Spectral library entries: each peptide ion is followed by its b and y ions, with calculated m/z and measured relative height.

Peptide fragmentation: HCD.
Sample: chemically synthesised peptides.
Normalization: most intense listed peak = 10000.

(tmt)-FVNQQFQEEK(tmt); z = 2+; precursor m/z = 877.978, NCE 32
376.276 [10000] <y1>
377.239 [10000] <b1>
476.307 [6362] <b2>
505.318 [4546] <y2>
590.350 [3635] <b3>
634.361 [4546] <y3>
718.409 [4546] <b4>
762.419 [3635] <y4>
846.467 [5454] <b5>
909.488 [5454] <y5>
993.536 [2727] <b6>
1037.547 [2727] <y6>
1121.594 [2727] <b7>
1165.605 [1818] <y7>
1250.637 [2727] <b8>
1279.648 [5454] <y8>
1378.716 [3635] <y9>
1379.679 [3635] <b9>

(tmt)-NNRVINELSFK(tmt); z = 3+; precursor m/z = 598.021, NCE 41
307.682 [3967] <b3^2>
344.213 [1746] <b1>
357.216 [793] <b4^2>
376.276 [10000] <y1>
413.758 [635] <b5^2>
458.256 [1270] <b2>
470.780 [1904] <b6^2>
523.344 [4285] <y2>
535.301 [5396] <b7^2>
591.843 [1428] <b8^2>
610.376 [8096] <y3>
614.357 [793] <b3>
635.359 [1270] <b9^2>
708.893 [317] <b10^2>
713.426 [476] <b4>
723.460 [2856] <y4>
724.925 [317] <y10^2>
826.510 [317] <b5>
852.503 [793] <y5>
940.553 [635] <b6>
966.546 [1428] <y6>
1069.595 [1428] <b7>
1079.630 [635] <y7>
1178.698 [476] <y8>
1182.679 [476] <b8>
1269.711 [317] <b9>
1416.780 [159] <b10>

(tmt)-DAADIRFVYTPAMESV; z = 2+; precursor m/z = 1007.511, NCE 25
345.197 [1899] <b1>
602.298 [10000] <b4>
633.291 [3301] <y6>
691.369 [900] <b10^2>
715.382 [600] <b5>
734.339 [1100] <y7>
775.414 [2200] <b12^2>
840.935 [3201] <b13^2>
905.456 [8901] <b14^2>
948.972 [5000] <b15^2>
1117.620 [700] <b8>
1280.684 [900] <b9>
1381.731 [1801] <b10>
1412.724 [5601] <y12>
1669.825 [600] <y15>

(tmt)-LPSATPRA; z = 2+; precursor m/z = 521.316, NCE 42
246.156 [300] <y2>
343.209 [2000] <y3>
343.254 [8101] <b1>
440.307 [300] <b2>
444.257 [800] <y4>
476.793 [900] <b7^2>
515.294 [600] <y5>
527.339 [1801] <b3>
598.376 [3799] <b4>
602.326 [1100] <y6>
699.378 [10000] <y7>

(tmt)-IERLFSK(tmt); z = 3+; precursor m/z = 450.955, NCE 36
232.158 [300] <y2^2>
305.692 [200] <y3^2>
314.703 [4299] <b3^2>
343.254 [3201] <b1>
371.245 [300] <b4^2>
376.276 [3799] <y1>
440.284 [1700] <y5^2>
444.779 [500] <b5^2>
463.308 [10000] <y2>
472.297 [2900] <b2>
488.295 [500] <b6^2>
504.806 [1000] <y6^2>
610.376 [4700] <y3>
723.460 [1801] <y4>
975.582 [100] <b6>

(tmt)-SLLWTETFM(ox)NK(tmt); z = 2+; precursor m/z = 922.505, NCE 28
317.202 [2856] <b1>
376.276 [2856] <y1>
430.286 [5713] <b2>
490.319 [2856] <y2>
543.370 [10000] <b3>
729.450 [4285] <b4>
830.497 [2856] <b5>
885.470 [1428] <y5>
959.540 [1428] <b6>
1014.513 [1428] <y6>
1060.588 [1428] <b7>
1115.560 [4285] <y7>
1301.640 [2856] <y8>

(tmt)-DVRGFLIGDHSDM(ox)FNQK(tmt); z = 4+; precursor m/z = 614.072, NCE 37
300.687 [300] <b3^2>
345.197 [5098] <b1>
376.276 [4800] <y1>
447.249 [1200] <b10^3>
459.274 [500] <b6^2>
476.260 [900] <b11^3>
504.334 [3301] <y2>
514.602 [7598] <b12^3>
515.816 [600] <b7^2>
544.327 [500] <b8^2>
563.614 [2000] <b13^3>
601.840 [10000] <b9^2>
618.377 [3301] <y3>
670.370 [1300] <b10^2>
713.886 [400] <b11^2>
765.446 [1801] <y4>
771.399 [1801] <b12^2>
1202.673 [300] <b9>

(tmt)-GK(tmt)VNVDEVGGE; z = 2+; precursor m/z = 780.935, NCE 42
148.060 [500] <y1>
205.082 [400] <y2>
262.103 [200] <y3>
287.192 [200] <b1>
478.818 [500] <b5^2>
536.332 [10000] <b6^2>
600.853 [3101] <b7^2>
644.450 [500] <b2>
650.387 [300] <b8^2>
678.898 [300] <b9^2>
743.518 [300] <b3>
857.561 [700] <b4>
956.629 [100] <b5>
1071.656 [1100] <b6>
1200.699 [300] <b7>

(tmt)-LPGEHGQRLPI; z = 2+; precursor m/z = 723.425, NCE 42
132.102 [100] <y1>
229.155 [3501] <y2>
343.254 [10000] <b1>
382.219 [1400] <b5^2>
410.729 [2000] <b6^2>
440.307 [300] <b2>
474.759 [1100] <b7^2>
475.264 [300] <y8^2>
497.328 [600] <b3>
498.340 [1000] <y4>
503.775 [200] <y9^2>
552.301 [1100] <y10^2>
552.809 [2700] <b8^2>
609.351 [100] <b9^2>
626.371 [3201] <b4>
657.878 [200] <b10^2>
683.420 [2200] <y6>
763.430 [900] <b5>
820.479 [3899] <y7>
948.510 [700] <b7>
949.521 [500] <y8>
1006.543 [900] <y9>
1103.596 [8301] <y10>
1104.611 [3501] <b8>
1217.695 [300] <b9>

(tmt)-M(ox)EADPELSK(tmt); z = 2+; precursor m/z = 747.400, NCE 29
376.276 [500] <y1>
377.206 [400] <b1>
463.308 [600] <y2>
506.248 [500] <b2>
576.392 [800] <y3>
577.285 [400] <b3>
692.312 [6099] <b4>
802.487 [10000] <y5>
917.514 [400] <y6>
918.408 [300] <b6>
988.551 [700] <y7>
1031.492 [300] <b7>
1117.594 [500] <y8>

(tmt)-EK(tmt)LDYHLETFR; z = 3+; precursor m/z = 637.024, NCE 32
175.119 [1818] <y1>
423.235 [909] <y3>
472.794 [10000] <b4^2>
554.326 [909] <b5^2>
622.856 [2727] <b6^2>
665.362 [1818] <y5>
743.919 [1818] <b8^2>
867.977 [909] <b10^2>
944.582 [909] <b4>
965.484 [3635] <y7>

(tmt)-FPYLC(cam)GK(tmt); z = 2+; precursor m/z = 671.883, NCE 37
376.276 [1801] <y1>
377.239 [6802] <b1>
433.297 [2300] <y2>
474.291 [400] <b2>
483.768 [500] <y6^2>
593.328 [4099] <y3>
637.355 [1100] <b3>
706.412 [2900] <y4>
750.439 [800] <b4>
869.475 [1400] <y5>
910.469 [400] <b5>
966.528 [10000] <y6>

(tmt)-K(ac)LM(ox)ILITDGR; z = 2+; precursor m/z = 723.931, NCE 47
175.119 [1801] <y1>
232.140 [10000] <y2>
347.167 [600] <y3>
400.276 [4399] <b1>
448.215 [300] <y4>
513.360 [2100] <b2>
561.299 [300] <y5>
660.395 [700] <b3>
674.383 [400] <y6>
773.479 [200] <b4>
787.467 [400] <y7>

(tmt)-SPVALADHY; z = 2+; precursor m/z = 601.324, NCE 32
182.081 [100] <y1>
317.202 [1100] <b1>
319.140 [2400] <y2>
434.167 [700] <y3>
505.204 [500] <y4>
510.787 [2300] <b8^2>
513.323 [900] <b3>
584.361 [2700] <b4>
618.288 [300] <y5>
689.325 [200] <y6>
697.445 [2300] <b5>
768.482 [1700] <b6>
883.509 [10000] <b7>
885.446 [600] <y8>